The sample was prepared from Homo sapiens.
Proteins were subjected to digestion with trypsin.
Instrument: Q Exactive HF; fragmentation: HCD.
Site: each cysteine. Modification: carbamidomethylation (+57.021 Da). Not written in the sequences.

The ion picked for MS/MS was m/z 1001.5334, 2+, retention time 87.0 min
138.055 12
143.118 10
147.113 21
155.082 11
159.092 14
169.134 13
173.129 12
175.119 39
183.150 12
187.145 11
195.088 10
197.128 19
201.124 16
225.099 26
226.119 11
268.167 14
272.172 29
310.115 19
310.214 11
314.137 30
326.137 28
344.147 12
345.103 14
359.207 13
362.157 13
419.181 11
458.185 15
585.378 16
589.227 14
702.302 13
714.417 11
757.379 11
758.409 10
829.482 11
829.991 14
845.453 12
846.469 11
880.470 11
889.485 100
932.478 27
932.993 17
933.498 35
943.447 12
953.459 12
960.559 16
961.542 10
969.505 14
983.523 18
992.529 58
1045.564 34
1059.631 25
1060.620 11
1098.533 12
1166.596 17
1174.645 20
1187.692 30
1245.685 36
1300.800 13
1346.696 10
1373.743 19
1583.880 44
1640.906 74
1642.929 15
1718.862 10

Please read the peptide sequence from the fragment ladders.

The precursor has m/z 1001.5334 and charge 2+, which gives a neutral mass of 2001.052 Da.

Starting from water plus a proton (19.018), the y series reads from the C-terminus:
y1 175.119: +156.101 = R
y2 272.172: +97.053 = P
y3 359.207: +87.035 = S
y5 585.378: +226.171 = a mass that would fit L/I + L/I
y6 714.417: +129.039 = E
y8 960.559: +246.142 = tentatively F + V, order unknown
y9 1059.631: +99.072 = V
y10 1174.645: +115.014 = D
y11 1245.685: +71.040 = A
y12 1373.743: +128.058 = Q
y14 1583.880: +210.137 = tentatively L/I + P, order unknown
y15 1640.906: +57.026 = G
Last y ion to whole peptide (MH+): 361.15 = residues left unassigned

b ladder, starting at 1.007 for a proton, read from the N-terminus:
b2 225.099: +224.092 = tentatively H + S, order unknown
b3 362.157: +137.058 = H
b4 419.181: +57.024 = G
b ion 757.379: +338.198 = residues left unassigned
b ion 943.447: +186.068 = tentatively W, or A + D, or E + G, order unknown

From these steps alone: (224.092 Da)HG(210.137 Da)QADV(246.142 Da)E(226.171 Da)SPR.

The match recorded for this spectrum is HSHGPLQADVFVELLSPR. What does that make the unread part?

224.092 Da is HS, whose residues add up to 224.091.
210.137 Da is PL, whose residues add up to 210.137.
246.142 Da is FV, whose residues add up to 246.137.
226.171 Da is LL, whose residues add up to 226.168.
Peptide mass: 2001.043 Da (calculated).

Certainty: confident, 99%
Peaks accounted for: y1 at 175.119; y2 at 272.172; y3 at 359.207; y5 at 585.378; y6 at 714.417; y8 at 960.559; y9 at 1059.631; y10 at 1174.645; y11 at 1245.685; y12 at 1373.743; y14 at 1583.880; y15 at 1640.906; y16^2 at 889.485; y17^2 at 932.993; b2 at 225.099; b3 at 362.157; b4 at 419.181; b7 at 757.379; b9 at 943.447; y16-H2O^2 at 880.470; b3-H2O at 344.147; precursor-H2O^2 at 992.529; int(GP) at 155.082; int(LS-CO) at 173.129; int(HG) at 195.088; int(LS) at 201.124; int(GPL) at 268.167; y17^2 13C at 933.498